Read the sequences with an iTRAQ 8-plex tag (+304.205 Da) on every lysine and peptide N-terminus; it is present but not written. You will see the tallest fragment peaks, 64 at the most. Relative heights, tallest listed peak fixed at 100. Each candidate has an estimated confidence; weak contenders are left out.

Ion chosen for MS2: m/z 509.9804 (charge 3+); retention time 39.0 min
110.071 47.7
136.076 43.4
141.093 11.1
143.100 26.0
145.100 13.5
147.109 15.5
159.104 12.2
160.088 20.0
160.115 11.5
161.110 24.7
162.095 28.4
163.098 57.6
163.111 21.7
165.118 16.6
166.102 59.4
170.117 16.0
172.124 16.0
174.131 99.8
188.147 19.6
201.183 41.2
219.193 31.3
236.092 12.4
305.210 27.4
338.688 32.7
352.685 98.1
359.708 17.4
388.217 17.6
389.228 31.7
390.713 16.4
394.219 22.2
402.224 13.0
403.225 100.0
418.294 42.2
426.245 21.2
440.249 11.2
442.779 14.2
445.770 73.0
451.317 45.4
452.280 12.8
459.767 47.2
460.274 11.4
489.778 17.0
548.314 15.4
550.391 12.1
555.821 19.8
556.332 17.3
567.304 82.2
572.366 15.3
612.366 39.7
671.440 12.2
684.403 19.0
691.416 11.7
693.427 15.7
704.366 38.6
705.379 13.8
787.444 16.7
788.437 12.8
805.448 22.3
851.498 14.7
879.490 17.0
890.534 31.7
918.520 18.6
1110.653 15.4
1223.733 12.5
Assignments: 451.32 (y_1+ +K); 550.39 (y_2+ +V); 1110.65 (y_7+); 555.82 (y_7++); 418.29 (b_1+ +L); 879.49 (b_5+)
Best match: LPENVVVK + a sodium ion in place of a proton (+21.982 Da) (site open)
ID confidence: toss-up
Neutral mass: 1526.919 Da

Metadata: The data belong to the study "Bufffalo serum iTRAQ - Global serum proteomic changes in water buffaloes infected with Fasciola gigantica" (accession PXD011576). The sample comes from Bos taurus. Experimental condition: material: serum; extract: abundant protein depletion (ProteoMiner), tryptic peptides. For digestion, trypsin was used. Peptides were fragmented with HCD and the spectra were recorded on LTQ Orbitrap.